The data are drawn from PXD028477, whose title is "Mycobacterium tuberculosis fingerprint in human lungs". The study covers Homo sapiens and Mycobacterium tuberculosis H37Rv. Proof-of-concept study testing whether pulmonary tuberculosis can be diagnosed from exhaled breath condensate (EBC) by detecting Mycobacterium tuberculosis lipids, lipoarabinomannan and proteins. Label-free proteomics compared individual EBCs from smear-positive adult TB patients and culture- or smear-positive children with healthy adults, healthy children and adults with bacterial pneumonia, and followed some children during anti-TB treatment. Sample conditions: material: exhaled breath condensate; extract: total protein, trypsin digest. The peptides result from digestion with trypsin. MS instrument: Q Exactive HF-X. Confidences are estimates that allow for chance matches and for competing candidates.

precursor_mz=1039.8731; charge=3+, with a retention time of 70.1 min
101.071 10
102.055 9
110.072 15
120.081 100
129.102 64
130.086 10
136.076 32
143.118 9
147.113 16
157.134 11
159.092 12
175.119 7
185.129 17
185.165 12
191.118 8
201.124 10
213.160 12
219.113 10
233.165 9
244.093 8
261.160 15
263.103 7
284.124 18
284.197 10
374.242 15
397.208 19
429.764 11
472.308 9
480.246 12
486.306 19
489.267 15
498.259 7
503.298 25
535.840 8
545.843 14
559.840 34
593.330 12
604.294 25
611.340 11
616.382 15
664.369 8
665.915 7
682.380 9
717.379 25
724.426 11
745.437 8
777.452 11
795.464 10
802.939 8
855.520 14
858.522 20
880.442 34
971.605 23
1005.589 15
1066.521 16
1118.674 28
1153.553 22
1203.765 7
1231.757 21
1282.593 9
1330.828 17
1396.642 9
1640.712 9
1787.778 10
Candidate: RKLEFALLFLVFDENESWYLDDNIK - 0.99
Modified residues: none
Chemical formula: C147H217N33O42
Calculated mass: 3116.5859 Da
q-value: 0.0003
Observed mass: 3116.597 Da
Matched peaks:
101.071 10 ?
102.055 9 E immonium
110.072 15 ?
120.081 100 F immonium
129.102 64 y1-H2O+
130.086 10 y1-NH3+
136.076 32 Y immonium
143.118 9 ?
147.113 16 y1+
157.134 11 AL-CO internal
159.092 12 W immonium
175.119 7 ?
185.129 17 AL internal
185.165 12 LV-CO internal
191.118 8 FA-CO internal
201.124 10 ?
213.160 12 LV internal
219.113 10 FA internal
233.165 9 LF-CO internal
244.093 8 EN internal
261.160 15 LF internal
263.103 7 FD internal
284.124 18 ?
284.197 10 ?
374.242 15 y3+
397.208 19 ?
429.764 11 b7++
472.308 9 ?
480.246 12 ?
486.306 19 b8++
489.267 15 y4+
498.259 7 ?
503.298 25 ?
535.840 8 ?
545.843 14 ?
559.840 34 b9++
593.330 12 ?
604.294 25 y5+
611.340 11 ?
616.382 15 b10++
664.369 8 ?
665.915 7 b11++
682.380 9 ?
717.379 25 y6+
724.426 11 ?
745.437 8 b6+
777.452 11 ?
795.464 10 ?
802.939 8 ?
855.520 14 ?
858.522 20 b7+
880.442 34 y7+
971.605 23 b8+
1005.589 15 ?
1066.521 16 y8+
1118.674 28 b9+
1153.553 22 y9+
1203.765 7 a10+
1231.757 21 b10+
1282.593 9 y10+
1330.828 17 b11+
1396.642 9 y11+
1640.712 9 y13+
1787.778 10 y14+